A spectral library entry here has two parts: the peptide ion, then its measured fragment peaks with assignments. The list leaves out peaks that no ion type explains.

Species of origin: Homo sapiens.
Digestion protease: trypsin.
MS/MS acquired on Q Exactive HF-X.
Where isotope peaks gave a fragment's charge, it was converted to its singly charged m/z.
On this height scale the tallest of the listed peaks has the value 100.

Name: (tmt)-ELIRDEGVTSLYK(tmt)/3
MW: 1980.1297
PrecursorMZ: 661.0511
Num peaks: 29
102.055 5 Imm-E
136.076 15 Imm-Y
230.170 85 tag ion
331.218 3 a1
359.213 8 b1
376.276 100 y1
472.297 6 b2
493.279 4 b6^2
539.339 32 y2
585.384 7 b3
652.425 12 y3
739.456 13 y4
839.482 5 b5-NH3
840.504 12 y5
856.508 17 b5
968.522 3 b6-NH3
996.593 4 y7
1025.548 13 b7-NH3
1042.573 5 b7
1113.646 11 a8
1141.642 6 b8
1224.676 4 b9-H2O
1301.724 6 a10
1311.709 4 b10-H2O
1329.721 13 b10
1414.809 11 a11
1442.806 8 b11
1605.865 3 b12
1622.927 6 y12
Estimated probability: 0.99

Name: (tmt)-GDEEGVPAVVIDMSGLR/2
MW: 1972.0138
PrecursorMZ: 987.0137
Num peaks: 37
158.092 3 y1-NH3
169.097 4 int PA
175.119 11 y1
229.118 2 int ID
230.170 24 tag ion
247.075 2 int DM
268.165 6 int VPA
287.194 4 b1
367.234 4 int VPAV
402.218 15 b2
415.230 2 y4-NH3
432.257 2 y4
503.266 4 a3
531.261 7 b3
563.297 39 y5
595.344 4 int PAVVID
632.310 3 a4
660.302 10 b4
678.324 3 y6
689.329 2 a5
717.325 25 b5
788.399 22 a6
791.408 3 y7
816.394 31 b6
890.475 3 y8
984.483 7 b8
989.544 2 y9
1060.584 2 y10
1083.552 6 b9
1157.635 32 y11
1182.621 3 b10
1313.724 7 y13
1410.728 4 b12
1442.762 4 y14
1571.805 6 y15
1686.841 2 y16
1973.020 100 p
Estimated probability: 0.99

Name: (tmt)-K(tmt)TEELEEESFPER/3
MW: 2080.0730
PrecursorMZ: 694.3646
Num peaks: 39
102.055 4 Imm-E
112.087 3 Imm-R-NH3
120.081 17 Imm-F
158.092 3 y1-NH3
175.119 31 y1
199.108 3 int PE-CO
227.103 5 int PE
230.170 21 tag ion
384.188 16 y3-NH3
401.214 8 y3
548.283 3 y4
559.433 4 a1
635.315 11 y5
660.481 3 a2
739.322 2 y12-NH3^2
764.357 6 y6
789.523 7 a3
817.518 11 b3
893.400 7 y7
918.566 13 a4
946.562 25 b4
1022.443 6 y8
1031.650 5 a5
1059.645 11 b5
1135.528 5 y9
1160.693 5 a6
1188.688 20 b6
1264.569 4 y10
1289.733 4 a7
1317.730 17 b7
1418.779 4 a8
1446.774 19 b8
1494.657 5 y12
1505.810 3 a9
1515.796 15 b9-H2O
1533.806 13 b9
1662.862 3 b10-H2O
1680.876 2 b10
2081.079 100 p
Estimated probability: 0.99